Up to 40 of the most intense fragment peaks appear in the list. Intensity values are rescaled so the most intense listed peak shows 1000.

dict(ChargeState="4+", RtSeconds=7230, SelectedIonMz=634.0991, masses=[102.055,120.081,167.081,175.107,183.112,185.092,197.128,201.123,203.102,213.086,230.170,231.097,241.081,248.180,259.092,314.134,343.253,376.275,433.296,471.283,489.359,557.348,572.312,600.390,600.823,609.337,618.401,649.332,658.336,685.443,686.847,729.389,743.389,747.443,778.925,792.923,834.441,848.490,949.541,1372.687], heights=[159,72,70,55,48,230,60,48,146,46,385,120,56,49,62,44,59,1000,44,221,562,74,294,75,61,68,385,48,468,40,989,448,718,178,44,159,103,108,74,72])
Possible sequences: {"(tmt)-IVDRIDSDGDGLVTTEELK(tmt)": "99%"}
Elemental formula: C103[13C]8H187N25[15N]2O39
Theoretical neutral mass: 2532.3689 Da
Bond coverage: 14 of 18
Measured neutral mass: 2532.367 Da
Order taken from the database: V2-D3, R4-D6, S7-D8
Peak assignments: y1 = 376.275, b11++ = 686.847, b12++ = 743.389, y2 = 489.359, b10++ = 658.336, whole tag = 230.170, y3 = 618.401, b8++ = 572.312, int. TT-H2O = 185.092, b6++ = 471.283, y4 = 747.443, imm(E) = 102.055, b13++ = 792.923, int. TT = 203.102, int. TE = 231.097, y5 = 848.490, b14-H2O++ = 834.441, y3-H2O = 600.390, y6 = 949.541, b3 = 557.348, b11 = 1372.687, int. EE = 259.092, b9++ = 600.823, b1 = 343.253, int. EE-H2O = 241.081, int. TT-CO = 175.107, b10-H2O++ = 649.332, int. VT-H2O = 183.112, int. VT = 201.123, int. TE-H2O = 213.086

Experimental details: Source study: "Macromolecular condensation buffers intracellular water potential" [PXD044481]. The biological source of the sample is Mus musculus. The sample: material: primary lung fibroblasts; tmt channels: control, hypoosmotic, hyperosmotic, low temperature, high temperature (duplicates) mixed in one run. Digestion was done with trypsin. Fragmentation by HCD; spectra measured on Q Exactive.